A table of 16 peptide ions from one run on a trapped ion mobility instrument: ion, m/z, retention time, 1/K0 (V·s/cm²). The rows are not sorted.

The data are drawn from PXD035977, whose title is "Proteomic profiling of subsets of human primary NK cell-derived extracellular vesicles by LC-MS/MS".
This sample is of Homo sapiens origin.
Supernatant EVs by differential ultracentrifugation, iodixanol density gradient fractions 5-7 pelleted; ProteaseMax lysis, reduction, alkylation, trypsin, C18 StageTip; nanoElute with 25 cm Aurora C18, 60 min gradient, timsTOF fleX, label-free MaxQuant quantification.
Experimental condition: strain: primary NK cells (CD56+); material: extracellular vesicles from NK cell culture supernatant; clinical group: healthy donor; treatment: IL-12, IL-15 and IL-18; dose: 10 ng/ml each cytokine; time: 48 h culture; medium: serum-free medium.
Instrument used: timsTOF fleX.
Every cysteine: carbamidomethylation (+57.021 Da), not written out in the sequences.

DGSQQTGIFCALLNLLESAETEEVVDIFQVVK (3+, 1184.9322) RT 66.0 min; 1/K0 = 1.261
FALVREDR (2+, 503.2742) RT 11.9 min; 1/K0 = 0.858
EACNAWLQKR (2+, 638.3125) RT 10.9 min; 1/K0 = 0.944
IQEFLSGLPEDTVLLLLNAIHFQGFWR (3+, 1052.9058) RT 65.4 min; 1/K0 = 1.228
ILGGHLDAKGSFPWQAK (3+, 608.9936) RT 26.8 min; 1/K0 = 0.893
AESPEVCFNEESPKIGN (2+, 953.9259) RT 25.8 min; 1/K0 = 1.148
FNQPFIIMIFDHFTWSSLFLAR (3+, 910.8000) RT 65.3 min; 1/K0 = 1.018
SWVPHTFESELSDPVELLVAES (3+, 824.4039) RT 58.5 min; 1/K0 = 0.967
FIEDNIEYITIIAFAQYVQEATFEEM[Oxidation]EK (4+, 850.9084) RT 65.4 min; 1/K0 = 1.051
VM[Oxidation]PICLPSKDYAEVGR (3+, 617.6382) RT 24.7 min; 1/K0 = 0.852
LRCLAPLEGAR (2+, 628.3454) RT 15.9 min; 1/K0 = 0.937
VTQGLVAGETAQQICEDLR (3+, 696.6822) RT 33.3 min; 1/K0 = 0.915
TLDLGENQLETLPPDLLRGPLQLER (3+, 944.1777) RT 53.1 min; 1/K0 = 1.018
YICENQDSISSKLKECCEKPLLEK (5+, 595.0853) RT 22.2 min; 1/K0 = 0.881
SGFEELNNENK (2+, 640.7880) RT 7.6 min; 1/K0 = 0.928
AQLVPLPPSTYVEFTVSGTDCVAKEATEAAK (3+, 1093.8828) RT 50.4 min; 1/K0 = 1.122